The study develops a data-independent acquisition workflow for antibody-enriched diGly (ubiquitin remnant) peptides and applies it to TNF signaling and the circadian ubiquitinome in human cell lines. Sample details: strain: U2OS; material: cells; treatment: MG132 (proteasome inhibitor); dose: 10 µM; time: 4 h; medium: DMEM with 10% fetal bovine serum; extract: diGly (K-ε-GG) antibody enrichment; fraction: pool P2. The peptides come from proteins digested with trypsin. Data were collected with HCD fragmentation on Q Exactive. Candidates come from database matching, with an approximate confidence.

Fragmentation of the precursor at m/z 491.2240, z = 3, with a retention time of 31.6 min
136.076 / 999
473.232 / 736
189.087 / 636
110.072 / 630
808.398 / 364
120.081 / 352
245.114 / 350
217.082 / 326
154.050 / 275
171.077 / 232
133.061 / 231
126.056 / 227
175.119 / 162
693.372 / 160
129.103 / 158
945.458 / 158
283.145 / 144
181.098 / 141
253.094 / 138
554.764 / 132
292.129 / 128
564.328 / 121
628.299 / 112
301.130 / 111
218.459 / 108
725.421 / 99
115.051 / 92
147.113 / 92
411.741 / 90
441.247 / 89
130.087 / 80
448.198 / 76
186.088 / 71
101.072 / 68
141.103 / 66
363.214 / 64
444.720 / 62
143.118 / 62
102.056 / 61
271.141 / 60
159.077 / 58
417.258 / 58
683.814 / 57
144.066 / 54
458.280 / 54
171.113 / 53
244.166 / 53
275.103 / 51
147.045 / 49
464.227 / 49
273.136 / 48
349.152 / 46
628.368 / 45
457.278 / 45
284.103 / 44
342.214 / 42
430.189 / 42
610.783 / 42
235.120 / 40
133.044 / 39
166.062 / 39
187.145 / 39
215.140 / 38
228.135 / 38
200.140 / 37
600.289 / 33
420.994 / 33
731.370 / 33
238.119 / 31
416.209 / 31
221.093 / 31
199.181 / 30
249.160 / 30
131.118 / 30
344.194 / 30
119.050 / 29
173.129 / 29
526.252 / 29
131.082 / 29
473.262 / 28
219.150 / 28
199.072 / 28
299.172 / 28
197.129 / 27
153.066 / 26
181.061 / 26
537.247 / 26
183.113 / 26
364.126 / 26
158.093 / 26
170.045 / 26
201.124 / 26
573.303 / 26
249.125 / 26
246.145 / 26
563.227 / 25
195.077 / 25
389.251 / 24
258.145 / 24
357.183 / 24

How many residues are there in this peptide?
Length: 10 residues.

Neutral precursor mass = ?
(m/z − 1.00728) × 3 = 1470.650 Da.

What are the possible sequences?
SEFYHDEFK(gg)R (prob. 0.99)

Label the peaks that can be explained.
175.12 [y1]; 417.26 [y2]; 564.33 [y3]; 693.37 [y4]; 808.40 [y5]; 945.46 [y6]; 473.23 [y6++]; 554.76 [y7++]; 628.30 [y8++]; 217.08 [b2]; 158.09 [y1-NH3]; 464.23 [y6-H2O++]; 683.81 [y9-H2O++]; 199.07 [b2-H2O]; 189.09 [a2]; 253.09 [internal-HD]; 273.14 [internal-YH-CO]; 301.13 [internal-YH]; 448.20 [internal-FYH]; 563.23 [internal-FYHD]; 102.06 [imm E]; 110.07 [imm H]; 120.08 [imm F]; 136.08 [imm Y]

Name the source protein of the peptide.
Gigaxonin (GAN, Q9H2C0), residues 492 to 501.

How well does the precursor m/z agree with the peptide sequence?
Error in ppm: -1.8 (calculated m/z 491.2249).

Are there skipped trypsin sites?
It has none.